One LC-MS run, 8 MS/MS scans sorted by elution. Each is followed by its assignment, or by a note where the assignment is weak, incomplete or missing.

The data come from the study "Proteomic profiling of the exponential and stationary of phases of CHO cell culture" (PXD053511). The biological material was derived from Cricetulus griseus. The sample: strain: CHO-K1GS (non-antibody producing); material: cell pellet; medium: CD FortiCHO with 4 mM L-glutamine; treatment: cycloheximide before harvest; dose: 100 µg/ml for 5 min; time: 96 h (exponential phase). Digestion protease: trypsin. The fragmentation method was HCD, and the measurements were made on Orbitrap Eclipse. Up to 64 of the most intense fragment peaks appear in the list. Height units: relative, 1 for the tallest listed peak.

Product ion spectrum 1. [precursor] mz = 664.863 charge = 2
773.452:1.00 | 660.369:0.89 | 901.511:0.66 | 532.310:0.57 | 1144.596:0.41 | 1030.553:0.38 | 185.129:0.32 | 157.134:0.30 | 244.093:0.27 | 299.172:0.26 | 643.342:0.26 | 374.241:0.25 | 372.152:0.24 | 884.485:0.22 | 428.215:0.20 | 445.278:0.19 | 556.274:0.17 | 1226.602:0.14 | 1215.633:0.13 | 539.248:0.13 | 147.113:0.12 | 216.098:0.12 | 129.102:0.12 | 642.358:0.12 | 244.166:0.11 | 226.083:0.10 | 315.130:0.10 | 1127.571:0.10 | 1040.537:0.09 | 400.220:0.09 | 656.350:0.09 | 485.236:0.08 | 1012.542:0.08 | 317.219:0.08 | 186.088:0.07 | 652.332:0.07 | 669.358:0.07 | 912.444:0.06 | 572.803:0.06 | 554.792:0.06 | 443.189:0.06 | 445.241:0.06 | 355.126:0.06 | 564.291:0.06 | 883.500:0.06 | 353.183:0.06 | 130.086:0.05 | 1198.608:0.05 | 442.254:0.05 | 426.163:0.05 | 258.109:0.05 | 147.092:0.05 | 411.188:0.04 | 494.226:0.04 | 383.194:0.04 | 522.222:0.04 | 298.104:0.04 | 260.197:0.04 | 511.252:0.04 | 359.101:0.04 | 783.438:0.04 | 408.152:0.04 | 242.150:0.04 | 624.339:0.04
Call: LANEQIQSAGGLK
ID confidence: confident, 99%
Modifications: none; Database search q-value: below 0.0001
Matched peaks:
y8	773.452
y7	660.369
y9	901.511
y6	532.310
y11	1144.596
y10	1030.553
b2	185.129
a2	157.134
internal NE	244.093
b3	299.172
y7-17	643.342
y4	374.241
internal NEQ	372.152
y9-17	884.485
b4	428.215
y5	445.278
b5	556.274
y12	1215.633
b5-17	539.248
y1	147.113
internal QS	216.098
y1-18	129.102
y7-18	642.358
internal NE-18	226.083
internal ANE	315.130
y11-17	1127.571
a4	400.220
p-17^2	656.350
internal NEQI	485.236
y10-18	1012.542
y3	317.219
internal AN	186.088
b6-17	652.332
b6	669.358
y11^2	572.803
internal ANEQ	443.189
y11-17^2	564.291
y9-18	883.500
y1-17	130.086
y12-17	1198.608
y9-18^2	442.254
internal EQ	258.109
b4-17	411.188
y2	260.197
internal QI	242.150

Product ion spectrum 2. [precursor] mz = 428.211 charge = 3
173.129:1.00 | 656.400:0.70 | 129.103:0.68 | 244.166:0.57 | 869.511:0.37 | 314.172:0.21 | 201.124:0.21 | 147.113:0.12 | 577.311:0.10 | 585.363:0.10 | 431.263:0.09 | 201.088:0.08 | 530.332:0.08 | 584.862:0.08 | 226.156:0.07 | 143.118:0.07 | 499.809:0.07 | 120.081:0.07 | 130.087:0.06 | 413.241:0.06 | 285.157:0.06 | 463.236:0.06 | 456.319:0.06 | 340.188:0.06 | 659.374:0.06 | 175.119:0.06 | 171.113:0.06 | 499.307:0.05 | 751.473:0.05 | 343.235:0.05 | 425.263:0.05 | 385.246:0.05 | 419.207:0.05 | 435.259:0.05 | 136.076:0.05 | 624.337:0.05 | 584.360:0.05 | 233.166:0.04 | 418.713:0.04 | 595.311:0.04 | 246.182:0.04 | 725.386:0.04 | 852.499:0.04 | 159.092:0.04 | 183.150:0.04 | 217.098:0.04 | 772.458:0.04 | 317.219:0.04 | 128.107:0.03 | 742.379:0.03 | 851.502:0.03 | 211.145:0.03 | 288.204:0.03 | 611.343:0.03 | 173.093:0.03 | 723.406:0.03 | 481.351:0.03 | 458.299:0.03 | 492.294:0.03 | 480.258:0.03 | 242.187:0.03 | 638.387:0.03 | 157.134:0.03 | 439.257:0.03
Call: EDLAENWHIR
ID confidence: probable, 90%
Modifications: none; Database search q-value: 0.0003
Matched peaks:
y7^2	463.236
y1	175.119
y3	425.263
y6-17^2	419.207
y6-18^2	418.713
y5	725.386
imm W	159.092
y2	288.204
y4	611.343
Likely interfering peptide: LGLKPLEVNAVK (3+), giving y1 147.113, b2 171.113, y2 246.182, y3 317.219, y4 431.263, y5 530.332, y6 659.374, b7 751.473, y7 772.458, y8 869.511

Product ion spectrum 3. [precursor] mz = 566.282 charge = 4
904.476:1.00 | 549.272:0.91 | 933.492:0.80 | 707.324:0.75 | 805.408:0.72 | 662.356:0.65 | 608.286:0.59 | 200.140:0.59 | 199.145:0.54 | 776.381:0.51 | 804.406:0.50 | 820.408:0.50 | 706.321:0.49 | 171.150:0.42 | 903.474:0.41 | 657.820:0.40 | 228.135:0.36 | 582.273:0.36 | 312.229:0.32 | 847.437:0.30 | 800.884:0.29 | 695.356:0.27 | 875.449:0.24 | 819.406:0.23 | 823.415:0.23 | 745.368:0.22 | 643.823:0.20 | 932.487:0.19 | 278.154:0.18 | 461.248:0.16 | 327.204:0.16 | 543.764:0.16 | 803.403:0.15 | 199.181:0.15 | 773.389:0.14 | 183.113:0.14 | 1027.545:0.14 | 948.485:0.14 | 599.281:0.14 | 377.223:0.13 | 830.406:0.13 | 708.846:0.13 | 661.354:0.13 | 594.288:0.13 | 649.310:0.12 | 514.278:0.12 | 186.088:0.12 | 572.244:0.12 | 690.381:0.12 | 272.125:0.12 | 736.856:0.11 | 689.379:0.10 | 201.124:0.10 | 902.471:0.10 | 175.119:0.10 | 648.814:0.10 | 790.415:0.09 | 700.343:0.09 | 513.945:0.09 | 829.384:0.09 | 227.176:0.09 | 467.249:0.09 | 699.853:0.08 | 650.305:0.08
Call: GNREDKEGSLEVTGQLGDVMK
ID confidence: confident, 99%
Modifications: none; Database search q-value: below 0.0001
Matched peaks:
y5	549.272
y6	662.356
b11^2	608.286
b12^2	657.820
y8	847.437
b15^2	800.884
y2	278.154
b10^2	543.764
y7-17	773.389
y9	948.485
b11-18^2	599.281
y3	377.223
y8-17	830.406
b12-17^2	649.310
b5	572.244
internal GDV	272.125
b14^2	736.856
b12-18^2	648.814
y7	790.415
b6	700.343
b7	829.384
Likely interfering peptide: NLVDNITGQR (2+), giving y1 175.119, b2 228.135, b3 327.204, y4 461.248, y7 803.403, y8 902.471

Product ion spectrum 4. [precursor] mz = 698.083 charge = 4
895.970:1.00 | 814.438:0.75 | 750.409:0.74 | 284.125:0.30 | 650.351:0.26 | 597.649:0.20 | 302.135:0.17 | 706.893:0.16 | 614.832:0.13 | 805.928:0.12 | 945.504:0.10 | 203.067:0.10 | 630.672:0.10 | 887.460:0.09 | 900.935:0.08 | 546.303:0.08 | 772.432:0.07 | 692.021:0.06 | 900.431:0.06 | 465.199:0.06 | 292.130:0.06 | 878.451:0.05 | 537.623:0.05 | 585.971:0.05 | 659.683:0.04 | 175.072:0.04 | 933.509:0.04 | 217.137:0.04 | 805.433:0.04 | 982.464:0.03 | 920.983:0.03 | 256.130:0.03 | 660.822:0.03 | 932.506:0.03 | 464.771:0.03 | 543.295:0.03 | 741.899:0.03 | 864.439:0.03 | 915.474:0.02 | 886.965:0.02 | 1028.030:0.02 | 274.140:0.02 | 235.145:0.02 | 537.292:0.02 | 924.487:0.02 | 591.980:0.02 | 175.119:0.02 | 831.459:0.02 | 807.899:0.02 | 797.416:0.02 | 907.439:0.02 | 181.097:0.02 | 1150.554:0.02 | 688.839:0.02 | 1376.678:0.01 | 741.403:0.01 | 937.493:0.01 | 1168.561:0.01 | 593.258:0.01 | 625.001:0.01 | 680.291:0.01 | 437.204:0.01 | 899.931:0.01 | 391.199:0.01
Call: GAESSGDMDVLLTHPNFTSESNKQPK
ID confidence: possible, 60%
Matched peaks:
y16^2	920.983
y15^2	864.439
y18^2	1028.030
y14^2	807.899
y12^2	688.839
y12	1376.678
Likely interfering peptide: DSVYQSIAHYRPISNVSR (3+), giving y1 175.119, b2 203.067, b3 302.135, b4 465.199, b5 593.258, b6 680.291, y7 772.432

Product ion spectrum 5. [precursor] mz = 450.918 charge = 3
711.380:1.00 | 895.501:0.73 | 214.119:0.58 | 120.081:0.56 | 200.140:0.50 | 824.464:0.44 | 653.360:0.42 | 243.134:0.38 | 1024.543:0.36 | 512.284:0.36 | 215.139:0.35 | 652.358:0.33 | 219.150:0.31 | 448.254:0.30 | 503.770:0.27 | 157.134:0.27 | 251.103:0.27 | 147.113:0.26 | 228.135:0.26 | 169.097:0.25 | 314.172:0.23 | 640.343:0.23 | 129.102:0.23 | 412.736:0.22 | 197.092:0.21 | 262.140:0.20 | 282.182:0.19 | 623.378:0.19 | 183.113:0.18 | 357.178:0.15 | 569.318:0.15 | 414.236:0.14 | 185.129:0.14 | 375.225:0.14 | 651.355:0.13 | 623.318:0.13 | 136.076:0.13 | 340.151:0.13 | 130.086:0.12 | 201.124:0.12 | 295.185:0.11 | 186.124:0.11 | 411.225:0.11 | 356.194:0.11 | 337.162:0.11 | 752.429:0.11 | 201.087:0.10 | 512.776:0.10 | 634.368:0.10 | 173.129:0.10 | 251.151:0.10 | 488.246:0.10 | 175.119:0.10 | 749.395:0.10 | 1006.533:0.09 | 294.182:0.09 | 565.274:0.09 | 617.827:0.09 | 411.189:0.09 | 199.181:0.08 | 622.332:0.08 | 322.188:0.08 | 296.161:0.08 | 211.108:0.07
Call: VNLEALAQHLDK
ID confidence: confident, 99%
Modifications: none; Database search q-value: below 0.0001
Matched peaks:
y6	711.380
y8	895.501
b2	214.119
internal NL-28	200.140
y7	824.464
internal LE	243.134
y9	1024.543
y4	512.284
internal LE-28	215.139
y8^2	448.254
y9-18^2	503.770
internal AL-28	157.134
y1	147.113
internal NL	228.135
internal LEA	314.172
y5	640.343
y1-18	129.102
y7^2	412.736
b2-17	197.092
y2	262.140
internal NLE	357.178
y10^2	569.318
internal AL	185.129
y3	375.225
y5-17	623.318
y1-17	130.086
a2	186.124
y6^2	356.194
internal AQH	337.162
internal EA	201.087
y9^2	512.776
internal HL	251.151
y9-18	1006.533
y11-17^2	617.827
y5-18	622.332
internal LEA-18	296.161

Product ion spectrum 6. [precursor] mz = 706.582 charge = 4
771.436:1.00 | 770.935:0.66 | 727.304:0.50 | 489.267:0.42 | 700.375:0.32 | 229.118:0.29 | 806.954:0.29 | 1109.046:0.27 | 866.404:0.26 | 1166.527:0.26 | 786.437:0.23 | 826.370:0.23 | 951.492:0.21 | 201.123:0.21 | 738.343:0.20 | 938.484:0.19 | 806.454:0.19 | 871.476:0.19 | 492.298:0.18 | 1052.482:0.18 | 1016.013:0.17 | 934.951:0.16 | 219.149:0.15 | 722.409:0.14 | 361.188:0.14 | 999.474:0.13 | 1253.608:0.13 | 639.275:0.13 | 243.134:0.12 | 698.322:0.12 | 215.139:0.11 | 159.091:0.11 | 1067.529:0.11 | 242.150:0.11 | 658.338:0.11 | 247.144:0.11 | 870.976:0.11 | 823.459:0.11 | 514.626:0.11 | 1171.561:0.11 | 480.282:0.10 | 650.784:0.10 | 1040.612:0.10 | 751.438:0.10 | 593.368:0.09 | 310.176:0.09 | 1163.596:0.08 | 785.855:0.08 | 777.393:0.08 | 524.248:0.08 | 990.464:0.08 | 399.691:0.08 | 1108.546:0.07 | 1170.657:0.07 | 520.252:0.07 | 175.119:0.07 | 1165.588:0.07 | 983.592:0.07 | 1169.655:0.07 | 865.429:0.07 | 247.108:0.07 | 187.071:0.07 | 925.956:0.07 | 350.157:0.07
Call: SSTHGEGAVEGDDKTVWEDTELGLYK
ID confidence: probable, 90%
Modifications: none; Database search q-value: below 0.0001
Matched peaks:
b8	727.304
b9	826.370
y8	938.484
y16^2	934.951
y6	722.409
y17^2	999.474
y10	1253.608
imm W	159.091
y9	1067.529
y7	823.459
y4	480.282
y5	593.368
y2	310.176
b16^2	785.855
y17-18^2	990.464
Likely interfering peptide: FVNWQVDGEYR (2+), giving y1 175.119, b2 247.144, b3 361.188, y4 524.248, y5 639.275, y6 738.343, y7 866.404, y8 1052.482, y9 1166.527

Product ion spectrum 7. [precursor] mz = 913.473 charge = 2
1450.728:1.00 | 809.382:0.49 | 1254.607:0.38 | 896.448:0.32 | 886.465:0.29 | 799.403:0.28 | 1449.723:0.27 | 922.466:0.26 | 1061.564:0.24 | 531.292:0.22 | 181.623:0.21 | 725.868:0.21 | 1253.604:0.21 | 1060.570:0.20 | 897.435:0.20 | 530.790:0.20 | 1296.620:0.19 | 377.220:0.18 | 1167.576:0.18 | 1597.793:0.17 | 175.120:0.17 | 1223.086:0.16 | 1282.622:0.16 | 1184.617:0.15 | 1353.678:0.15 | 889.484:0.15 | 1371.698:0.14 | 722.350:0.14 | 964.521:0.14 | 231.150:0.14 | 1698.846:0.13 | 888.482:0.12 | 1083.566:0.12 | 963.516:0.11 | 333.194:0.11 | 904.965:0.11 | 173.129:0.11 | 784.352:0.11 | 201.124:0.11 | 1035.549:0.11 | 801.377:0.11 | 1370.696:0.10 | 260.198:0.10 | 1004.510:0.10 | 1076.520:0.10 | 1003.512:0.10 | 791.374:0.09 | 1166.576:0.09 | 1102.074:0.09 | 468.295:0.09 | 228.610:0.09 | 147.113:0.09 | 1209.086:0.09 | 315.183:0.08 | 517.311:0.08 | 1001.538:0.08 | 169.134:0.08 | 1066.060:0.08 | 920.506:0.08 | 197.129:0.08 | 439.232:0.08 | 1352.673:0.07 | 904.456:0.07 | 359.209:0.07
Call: KTFPVSYDLEELQTR
ID confidence: probable, 90%
Modifications: none; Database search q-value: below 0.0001
Matched peaks:
y12	1449.723
y10	1253.604
b3	377.220
y1	175.120
y7	888.482
p-17^2	904.965
y8 M+1	1004.510
y8	1003.512
y9	1166.576
y4	517.311
y11	1352.673
b3-18	359.209

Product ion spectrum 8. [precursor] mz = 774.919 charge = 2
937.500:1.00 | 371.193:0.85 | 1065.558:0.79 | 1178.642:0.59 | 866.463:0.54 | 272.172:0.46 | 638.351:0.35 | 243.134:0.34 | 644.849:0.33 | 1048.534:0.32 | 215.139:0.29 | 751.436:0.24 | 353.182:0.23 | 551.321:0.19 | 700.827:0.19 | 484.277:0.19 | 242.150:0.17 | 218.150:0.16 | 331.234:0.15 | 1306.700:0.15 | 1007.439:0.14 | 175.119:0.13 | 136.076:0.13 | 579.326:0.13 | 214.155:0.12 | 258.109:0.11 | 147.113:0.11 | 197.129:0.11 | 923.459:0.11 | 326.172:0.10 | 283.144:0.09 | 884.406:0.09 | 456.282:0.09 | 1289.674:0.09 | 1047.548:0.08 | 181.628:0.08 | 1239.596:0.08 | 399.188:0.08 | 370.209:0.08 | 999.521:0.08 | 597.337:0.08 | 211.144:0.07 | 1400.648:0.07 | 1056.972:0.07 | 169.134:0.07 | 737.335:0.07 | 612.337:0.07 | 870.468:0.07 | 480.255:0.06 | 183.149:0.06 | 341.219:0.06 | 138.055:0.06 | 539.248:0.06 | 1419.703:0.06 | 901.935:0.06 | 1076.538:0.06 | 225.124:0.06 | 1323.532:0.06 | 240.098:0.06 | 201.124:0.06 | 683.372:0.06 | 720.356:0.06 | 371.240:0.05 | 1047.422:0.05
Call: LEQLQADLSGYLAK
ID confidence: confident, 99%
Modifications: none; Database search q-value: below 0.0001
Matched peaks:
y9	937.500
b3	371.193
y10	1065.558
y11	1178.642
y8	866.463
y6	638.351
b2	243.134
y12-18^2	644.849
y10-17	1048.534
a2	215.139
y7	751.436
b3-18	353.182
y5	551.321
b4	484.277
internal QL	242.150
y2	218.150
y3	331.234
y12	1306.700
imm Y	136.076
internal QL-28	214.155
internal EQ	258.109
y1	147.113
a4	456.282
y12-17	1289.674
y10-18	1047.548
internal QLQ	370.209
b5	612.337
b2-18	225.124
internal EQ-18	240.098
y2-17	201.124
b6	683.372